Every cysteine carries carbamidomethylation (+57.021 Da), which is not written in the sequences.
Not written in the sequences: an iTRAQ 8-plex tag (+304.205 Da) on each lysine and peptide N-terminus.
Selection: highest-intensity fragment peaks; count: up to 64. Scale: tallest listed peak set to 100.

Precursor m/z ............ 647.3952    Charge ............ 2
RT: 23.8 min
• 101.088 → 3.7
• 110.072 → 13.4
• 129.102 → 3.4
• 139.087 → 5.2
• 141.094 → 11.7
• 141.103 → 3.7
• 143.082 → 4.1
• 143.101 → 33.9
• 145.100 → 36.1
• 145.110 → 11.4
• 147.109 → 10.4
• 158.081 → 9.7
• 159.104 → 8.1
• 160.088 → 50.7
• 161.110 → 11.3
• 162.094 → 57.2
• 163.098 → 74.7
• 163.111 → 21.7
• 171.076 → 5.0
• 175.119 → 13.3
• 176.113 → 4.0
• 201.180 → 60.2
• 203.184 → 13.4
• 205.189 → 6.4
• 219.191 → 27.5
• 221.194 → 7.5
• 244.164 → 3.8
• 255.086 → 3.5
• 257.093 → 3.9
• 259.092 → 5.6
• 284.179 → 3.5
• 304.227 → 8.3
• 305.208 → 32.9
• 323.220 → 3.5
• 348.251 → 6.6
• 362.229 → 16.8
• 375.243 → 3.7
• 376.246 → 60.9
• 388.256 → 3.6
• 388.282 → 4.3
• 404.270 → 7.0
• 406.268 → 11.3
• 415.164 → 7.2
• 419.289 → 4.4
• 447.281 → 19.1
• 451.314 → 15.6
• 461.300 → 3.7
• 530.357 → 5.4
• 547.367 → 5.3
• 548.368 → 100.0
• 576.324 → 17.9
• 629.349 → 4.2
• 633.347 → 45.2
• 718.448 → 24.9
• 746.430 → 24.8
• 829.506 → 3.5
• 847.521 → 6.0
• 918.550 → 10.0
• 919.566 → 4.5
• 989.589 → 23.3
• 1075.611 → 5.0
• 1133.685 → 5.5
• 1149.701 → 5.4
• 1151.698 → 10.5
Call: AAEGIPK
Match probability: 0.90
Theoretical neutral mass: 1292.7914 Da
Precursor error: -12.0 ppm
Bond coverage: 6 of 6
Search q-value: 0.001
Source protein: Collagen alpha-3(VI) chain (COL6A3, P12111)
Organism: Homo sapiens
Precursor neutral mass: 1292.776 Da
Order not fixed by the main ion series: none
Assignments:
• 101.088 → 3.7 "unassigned"
• 110.072 → 13.4 "unassigned"
• 129.102 → 3.4 "unassigned"
• 139.087 → 5.2 "unassigned"
• 141.094 → 11.7 "unassigned"
• 141.103 → 3.7 "unassigned"
• 143.082 → 4.1 "unassigned"
• 143.101 → 33.9 "unassigned"
• 145.100 → 36.1 "unassigned"
• 145.110 → 11.4 "unassigned"
• 147.109 → 10.4 "unassigned"
• 158.081 → 9.7 "unassigned"
• 159.104 → 8.1 "unassigned"
• 160.088 → 50.7 "unassigned"
• 161.110 → 11.3 "unassigned"
• 162.094 → 57.2 "unassigned"
• 163.098 → 74.7 "unassigned"
• 163.111 → 21.7 "unassigned"
• 171.076 → 5.0 "unassigned"
• 175.119 → 13.3 "unassigned"
• 176.113 → 4.0 "unassigned"
• 201.180 → 60.2 "unassigned"
• 203.184 → 13.4 "unassigned"
• 205.189 → 6.4 "unassigned"
• 219.191 → 27.5 "unassigned"
• 221.194 → 7.5 "unassigned"
• 244.164 → 3.8 "unassigned"
• 255.086 → 3.5 "unassigned"
• 257.093 → 3.9 "unassigned"
• 259.092 → 5.6 "unassigned"
• 284.179 → 3.5 "unassigned"
• 304.227 → 8.3 "unassigned"
• 305.208 → 32.9 "intact tag"
• 323.220 → 3.5 "unassigned"
• 348.251 → 6.6 "a1+"
• 362.229 → 16.8 "unassigned"
• 375.243 → 3.7 "unassigned"
• 376.246 → 60.9 "b1+"
• 388.256 → 3.6 "unassigned"
• 388.282 → 4.3 "unassigned"
• 404.270 → 7.0 "unassigned"
• 406.268 → 11.3 "unassigned"
• 415.164 → 7.2 "unassigned"
• 419.289 → 4.4 "a2+"
• 447.281 → 19.1 "b2+"
• 451.314 → 15.6 "y1+"
• 461.300 → 3.7 "unassigned"
• 530.357 → 5.4 "y2-H2O+"
• 547.367 → 5.3 "unassigned"
• 548.368 → 100.0 "y2+"
• 576.324 → 17.9 "b3+"
• 629.349 → 4.2 "unassigned"
• 633.347 → 45.2 "b4+"
• 718.448 → 24.9 "unassigned"
• 746.430 → 24.8 "b5+"
• 829.506 → 3.5 "y5-H2O+"
• 847.521 → 6.0 "y5+"
• 918.550 → 10.0 "y6+"
• 919.566 → 4.5 "unassigned"
• 989.589 → 23.3 "unassigned"
• 1075.611 → 5.0 "unassigned"
• 1133.685 → 5.5 "unassigned"
• 1149.701 → 5.4 "unassigned"
• 1151.698 → 10.5 "unassigned"

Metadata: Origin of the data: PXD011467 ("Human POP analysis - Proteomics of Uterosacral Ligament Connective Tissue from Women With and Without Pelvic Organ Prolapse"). This one is from Homo sapiens. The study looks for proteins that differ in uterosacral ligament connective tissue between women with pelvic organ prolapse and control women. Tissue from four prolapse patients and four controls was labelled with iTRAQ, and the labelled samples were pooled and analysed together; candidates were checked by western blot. Experimental condition: material: uterosacral ligament connective tissue. The digesting enzyme was trypsin. The mass spectrometer used for acquisition was Q Exactive.